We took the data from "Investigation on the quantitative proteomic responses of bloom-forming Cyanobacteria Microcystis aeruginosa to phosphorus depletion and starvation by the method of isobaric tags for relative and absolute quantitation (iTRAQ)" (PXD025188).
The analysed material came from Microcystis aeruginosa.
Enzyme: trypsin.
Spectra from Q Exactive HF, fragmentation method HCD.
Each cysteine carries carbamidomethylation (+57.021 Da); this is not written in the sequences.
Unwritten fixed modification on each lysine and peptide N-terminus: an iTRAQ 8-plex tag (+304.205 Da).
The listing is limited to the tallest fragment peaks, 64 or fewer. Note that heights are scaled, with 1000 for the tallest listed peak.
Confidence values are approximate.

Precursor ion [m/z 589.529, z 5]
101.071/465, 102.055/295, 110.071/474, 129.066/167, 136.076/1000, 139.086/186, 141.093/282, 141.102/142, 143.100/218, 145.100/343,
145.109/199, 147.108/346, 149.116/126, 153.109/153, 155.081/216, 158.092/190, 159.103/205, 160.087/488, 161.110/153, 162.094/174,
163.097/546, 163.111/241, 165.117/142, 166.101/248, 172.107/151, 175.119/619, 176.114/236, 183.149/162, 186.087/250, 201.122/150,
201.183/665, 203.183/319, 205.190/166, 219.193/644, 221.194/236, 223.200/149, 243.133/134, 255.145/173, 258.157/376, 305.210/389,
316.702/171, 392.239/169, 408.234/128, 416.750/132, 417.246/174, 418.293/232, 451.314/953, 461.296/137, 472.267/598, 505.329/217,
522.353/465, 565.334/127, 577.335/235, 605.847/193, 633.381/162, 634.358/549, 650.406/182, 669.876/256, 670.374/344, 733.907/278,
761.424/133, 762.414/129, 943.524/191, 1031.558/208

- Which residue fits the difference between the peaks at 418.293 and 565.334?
  A difference of 147.041 is observed; it matches methionine (M) with oxidation, residue mass 147.035.

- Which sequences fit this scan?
  IM(ox)IHQPLGGAQGQATDIEIQAK, high

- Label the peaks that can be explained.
  y1+: 451.314
y2+: 522.353
y3+: 650.406
b1+: 418.293
b2+: 565.334
b4++: 408.234
b5+: 943.524
b5++: 472.267
b7++: 577.335
b8++: 605.847
b9++: 634.358
b10++: 669.876
b11++: 733.907
b12++: 762.414
y2-NH3+: 505.329
y3-NH3+: 633.381
internal GGA: 186.087
immonium Q: 101.071
immonium E: 102.055
immonium H: 110.071
tag ion: 305.210
b10++ isotope: 670.374

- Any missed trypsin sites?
  No.